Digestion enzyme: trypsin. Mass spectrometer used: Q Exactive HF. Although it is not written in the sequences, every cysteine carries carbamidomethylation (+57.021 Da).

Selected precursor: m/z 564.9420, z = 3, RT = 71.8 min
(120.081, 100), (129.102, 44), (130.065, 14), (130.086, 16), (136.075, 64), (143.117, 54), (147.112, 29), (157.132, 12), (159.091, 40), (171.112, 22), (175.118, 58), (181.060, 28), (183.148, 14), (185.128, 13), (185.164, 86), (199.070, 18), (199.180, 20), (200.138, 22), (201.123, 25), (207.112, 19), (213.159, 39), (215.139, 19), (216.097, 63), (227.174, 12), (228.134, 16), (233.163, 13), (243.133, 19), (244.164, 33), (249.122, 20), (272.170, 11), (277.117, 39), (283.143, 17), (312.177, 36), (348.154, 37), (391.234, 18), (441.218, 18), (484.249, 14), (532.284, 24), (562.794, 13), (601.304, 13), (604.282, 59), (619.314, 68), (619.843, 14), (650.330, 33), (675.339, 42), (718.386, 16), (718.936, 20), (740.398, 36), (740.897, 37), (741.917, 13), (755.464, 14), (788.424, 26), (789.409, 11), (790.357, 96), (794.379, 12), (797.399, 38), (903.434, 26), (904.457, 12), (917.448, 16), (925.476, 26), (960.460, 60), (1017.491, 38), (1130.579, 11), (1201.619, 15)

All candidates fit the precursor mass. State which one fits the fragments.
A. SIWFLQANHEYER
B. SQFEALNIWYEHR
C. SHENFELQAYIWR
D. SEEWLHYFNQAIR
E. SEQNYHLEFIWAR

B
The counts of b and y ions that match are 2 for A, 11 for B, 1 for C, 1 for D and 1 for E.

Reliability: very strong, 99%
Assigned peaks: imm(F) (120.081); imm(Y) (136.075); imm(W) (159.091); y1 (175.118); b2-17 (199.070); b2 (216.097); y2 (312.177); internal-FEA (348.154); y3 (441.218); y9^2 (601.304); y4 (604.282); y5 (790.357); y12-18^2 (794.379); y6 (903.434); y7 (1017.491); y8 (1130.579); y9 (1201.619)